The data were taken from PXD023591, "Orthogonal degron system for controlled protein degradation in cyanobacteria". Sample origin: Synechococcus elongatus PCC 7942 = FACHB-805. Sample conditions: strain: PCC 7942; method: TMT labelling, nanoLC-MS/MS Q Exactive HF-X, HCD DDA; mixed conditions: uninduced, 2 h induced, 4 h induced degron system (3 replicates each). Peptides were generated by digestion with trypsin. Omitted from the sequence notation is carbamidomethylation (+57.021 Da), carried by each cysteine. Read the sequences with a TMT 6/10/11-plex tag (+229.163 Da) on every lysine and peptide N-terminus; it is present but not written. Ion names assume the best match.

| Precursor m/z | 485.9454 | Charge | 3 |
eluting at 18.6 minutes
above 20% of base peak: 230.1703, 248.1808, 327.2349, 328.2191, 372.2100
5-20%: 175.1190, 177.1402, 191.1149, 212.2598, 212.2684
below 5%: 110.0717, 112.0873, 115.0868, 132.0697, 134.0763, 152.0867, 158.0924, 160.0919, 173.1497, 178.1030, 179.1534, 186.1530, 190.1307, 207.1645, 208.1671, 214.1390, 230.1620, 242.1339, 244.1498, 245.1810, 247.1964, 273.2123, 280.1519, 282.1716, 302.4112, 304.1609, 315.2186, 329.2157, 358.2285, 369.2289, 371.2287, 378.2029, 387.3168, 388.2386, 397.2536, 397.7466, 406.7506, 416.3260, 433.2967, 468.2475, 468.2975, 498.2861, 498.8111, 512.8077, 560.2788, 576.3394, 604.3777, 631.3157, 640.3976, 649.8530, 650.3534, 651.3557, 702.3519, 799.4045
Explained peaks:
175.1190  y1
304.1609  y2
560.2788  y5
631.3157  y6
702.3519  y7
799.4045  y8
388.2386  b2
329.2157  b4++
512.8077  b9++
158.0924  y1-NH3
640.3976  b4-NH3
369.2289  b5-NH3++
273.2123  a1
112.0873  imm. R-NH3
230.1703  intact tag
What it could be: {"ASLRPAAGAQER": "good"}
Modifications: only the fixed ones
Molecular formula: C58[13C]4H107N20[15N]O19
Precursor error: -0.9 ppm
Intensity explained: 17%
Bonds covered: 8 of 11
Source protein: Phycobiliprotein ApcE (apcE, P28035)
Location: 687-698
Neutral mass: 1454.814 Da
Order taken from the database: A1-S2, L3-R4, G8-A9